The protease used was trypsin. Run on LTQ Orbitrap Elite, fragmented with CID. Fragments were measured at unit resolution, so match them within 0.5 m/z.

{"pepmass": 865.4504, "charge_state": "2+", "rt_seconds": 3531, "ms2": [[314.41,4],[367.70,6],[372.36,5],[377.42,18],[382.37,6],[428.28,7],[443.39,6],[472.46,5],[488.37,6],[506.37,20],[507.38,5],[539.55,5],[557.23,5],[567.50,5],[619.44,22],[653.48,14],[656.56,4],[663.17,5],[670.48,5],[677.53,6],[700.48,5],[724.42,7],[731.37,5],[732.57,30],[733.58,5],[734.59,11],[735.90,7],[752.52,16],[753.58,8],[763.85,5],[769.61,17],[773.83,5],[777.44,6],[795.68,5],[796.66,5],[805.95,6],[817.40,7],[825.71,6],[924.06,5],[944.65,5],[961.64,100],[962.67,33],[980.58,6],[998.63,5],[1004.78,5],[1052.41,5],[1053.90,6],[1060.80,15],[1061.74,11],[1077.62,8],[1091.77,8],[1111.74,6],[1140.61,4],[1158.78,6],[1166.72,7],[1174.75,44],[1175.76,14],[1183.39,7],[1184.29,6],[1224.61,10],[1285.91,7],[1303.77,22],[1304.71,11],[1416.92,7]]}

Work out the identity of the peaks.
961.64 y8, 1174.75 y10, 962.67 y8 isotope, 732.57 y6, 1303.77 y11, 619.44 y5, 506.37 y4, 377.42 y3, 769.61 b7, 752.52 b7-NH3, 1060.80 y9, 653.48 b6-NH3, 1175.76 y10 isotope, 1304.71 y11 isotope, 1061.74 y9 isotope, 753.58 b7-NH3 isotope, 1416.92 y12, 980.58 b9-H2O, 1111.74 b10, 488.37 y4-H2O, 944.65 y8-NH3, 670.48 b6, 507.38 y4 isotope, 998.63 b9, 733.58 y6 isotope, 314.41 b3

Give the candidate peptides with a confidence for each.
LAELENVNDLLETTR (almost certain)

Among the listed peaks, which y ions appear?
y3, y4, y5, y6, y8, y9, y10, y11 and y12.

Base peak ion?
You are looking at y8 at m/z 961.64, which corresponds to the last 8 residues (NDLLETTR), charge 1+.

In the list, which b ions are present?
b3, b6, b7, b9 and b10.

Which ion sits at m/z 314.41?
m/z 314.41, ion b3, the first 3 residues (LAE), charge 1+.